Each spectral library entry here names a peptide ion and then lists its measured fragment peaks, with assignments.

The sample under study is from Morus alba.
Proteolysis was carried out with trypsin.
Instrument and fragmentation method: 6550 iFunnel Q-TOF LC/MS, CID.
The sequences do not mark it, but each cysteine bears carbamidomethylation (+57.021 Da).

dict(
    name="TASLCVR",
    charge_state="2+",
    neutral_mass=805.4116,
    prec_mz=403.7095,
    peaks=[
    (72.08, 6.9, "immonium V"),
    (74.06, 41.3, "a1"),
    (84.08, 4.9),
    (86.10, 26.1, "immonium L/I"),
    (116.07, 5.1),
    (120.08, 6.5),
    (129.06, 6.1),
    (145.10, 93.0, "a2"),
    (173.09, 66.7, "b2"),
    (174.10, 9.5),
    (193.00, 15.1),
    (210.03, 22.8),
    (219.95, 5.9),
    (229.12, 5.0),
    (230.11, 8.8),
    (242.11, 11.8, "b3-18"),
    (288.20, 5.0),
    (289.13, 5.5),
    (317.67, 4.9, "y5^2"),
    (322.70, 9.7),
    (327.20, 7.4),
    (351.18, 10.0),
    (353.18, 17.0, "y6^2"),
    (360.58, 8.3),
    (360.66, 6.5),
    (368.71, 5.7),
    (383.11, 8.3),
    (386.01, 5.8),
    (387.62, 5.8),
    (388.80, 8.2),
    (394.70, 27.2, "prec-18^2"),
    (395.14, 5.1),
    (395.21, 14.1),
    (398.69, 5.2),
    (434.21, 17.7, "y3"),
    (537.66, 6.5),
    (547.30, 16.5, "y4"),
    (548.30, 7.4),
    (610.31, 5.1),
    (634.33, 100.0, "y5")
]
)
Certainty: high

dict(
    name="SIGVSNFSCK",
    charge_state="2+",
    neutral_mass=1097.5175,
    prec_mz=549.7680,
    peaks=[
    (57.07, 7.9),
    (60.04, 7.7),
    (72.08, 15.9, "immonium V"),
    (86.10, 23.0, "immonium L/I"),
    (105.06, 10.8),
    (127.09, 12.6),
    (129.10, 29.0),
    (143.11, 12.5),
    (157.10, 8.7),
    (159.09, 10.5),
    (173.13, 100.0, "a2"),
    (201.12, 27.6, "b2"),
    (202.08, 11.7),
    (223.10, 10.3),
    (238.22, 8.2),
    (258.15, 11.8, "b3"),
    (279.13, 25.0),
    (307.14, 22.5, "y2"),
    (357.21, 21.5, "b4"),
    (363.15, 9.4, "y6-17^2"),
    (432.14, 8.1),
    (471.20, 13.2),
    (488.21, 10.9),
    (502.28, 7.6),
    (541.25, 15.4, "y4"),
    (583.24, 8.0),
    (625.23, 13.7),
    (645.32, 17.8),
    (655.28, 11.3, "y5"),
    (681.32, 11.6),
    (717.30, 13.9),
    (742.31, 25.9, "y6"),
    (743.33, 15.2),
    (745.30, 8.1),
    (770.41, 9.4),
    (882.39, 11.8),
    (898.40, 63.7, "y8"),
    (899.84, 7.8),
    (929.43, 26.5),
    (931.90, 8.1)
]
)
Certainty: very high